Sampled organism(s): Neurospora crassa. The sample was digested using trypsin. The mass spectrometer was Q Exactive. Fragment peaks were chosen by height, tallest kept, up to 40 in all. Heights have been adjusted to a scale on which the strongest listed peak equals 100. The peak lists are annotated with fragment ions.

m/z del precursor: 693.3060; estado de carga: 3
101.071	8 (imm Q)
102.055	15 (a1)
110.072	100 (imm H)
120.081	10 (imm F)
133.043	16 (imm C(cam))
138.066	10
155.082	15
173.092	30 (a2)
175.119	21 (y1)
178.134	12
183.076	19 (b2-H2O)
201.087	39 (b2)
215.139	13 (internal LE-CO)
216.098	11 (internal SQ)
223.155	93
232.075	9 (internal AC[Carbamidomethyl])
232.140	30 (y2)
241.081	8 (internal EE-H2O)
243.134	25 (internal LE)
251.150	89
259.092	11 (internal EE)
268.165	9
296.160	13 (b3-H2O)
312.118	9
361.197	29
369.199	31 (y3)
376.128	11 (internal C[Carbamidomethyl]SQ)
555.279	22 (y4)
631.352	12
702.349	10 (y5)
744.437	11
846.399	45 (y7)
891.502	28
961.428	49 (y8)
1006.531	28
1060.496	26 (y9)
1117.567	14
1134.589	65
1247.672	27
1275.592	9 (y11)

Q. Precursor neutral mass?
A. The value is 2076.896 Da, the product of (m/z − 1.00728) and 3.

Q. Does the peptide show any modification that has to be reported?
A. Yes; carbamidomethylation on C7.

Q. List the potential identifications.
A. EALEEAC[Carbamidomethyl]SQVDGSFWHGR
Estimated confidence: 0.99

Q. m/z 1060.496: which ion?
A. Peak m/z 1060.496 -> y9: the last 9 residues (VDGSFWHGR), charge 1+.

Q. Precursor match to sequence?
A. The theoretical value, m/z 693.3059, yields a relative error of +0.1 ppm.

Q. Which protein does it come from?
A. Nucleic acid-binding protein (NCU16466, V5IRR9), residues 139 to 156.

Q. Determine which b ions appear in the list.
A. b2.